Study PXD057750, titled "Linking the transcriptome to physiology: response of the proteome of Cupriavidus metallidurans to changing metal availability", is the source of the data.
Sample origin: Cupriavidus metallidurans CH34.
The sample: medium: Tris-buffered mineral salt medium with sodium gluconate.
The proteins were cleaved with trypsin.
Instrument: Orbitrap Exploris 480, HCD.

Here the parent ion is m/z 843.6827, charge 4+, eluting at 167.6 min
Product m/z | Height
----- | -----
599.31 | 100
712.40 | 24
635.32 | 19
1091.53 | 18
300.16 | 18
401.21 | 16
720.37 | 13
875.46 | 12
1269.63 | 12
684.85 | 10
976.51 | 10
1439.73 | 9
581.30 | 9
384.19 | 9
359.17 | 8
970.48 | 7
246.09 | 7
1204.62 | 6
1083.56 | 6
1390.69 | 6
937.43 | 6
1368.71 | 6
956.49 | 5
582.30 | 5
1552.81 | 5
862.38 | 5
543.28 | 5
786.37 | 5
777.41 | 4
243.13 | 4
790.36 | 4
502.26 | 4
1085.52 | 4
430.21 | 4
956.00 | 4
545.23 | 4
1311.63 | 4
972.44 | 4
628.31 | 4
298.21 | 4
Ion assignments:
712.40 y6
635.32 b12²⁺
1091.53 y9
300.16 y5²⁺
401.21 y3
720.37 b14²⁺
875.46 y7
1269.63 b12
684.85 b13²⁺
976.51 y8
1439.73 b14
384.19 y3-NH3
359.17 IMN internal
970.48 b9
246.09 MN internal
1204.62 y10
1083.56 b10
1390.69 y12
1368.71 b13
956.49 b18²⁺+i
1552.81 b15
243.13 LE internal
502.26 y4
430.21 AIMN internal
956.00 b18²⁺
298.21 b3
Proposed peptides: {"LALEGDK(cam)GELGEVAIMNLADALDTYIPTPER": "about even, 60%", "something unlisted": "about even, 40%"}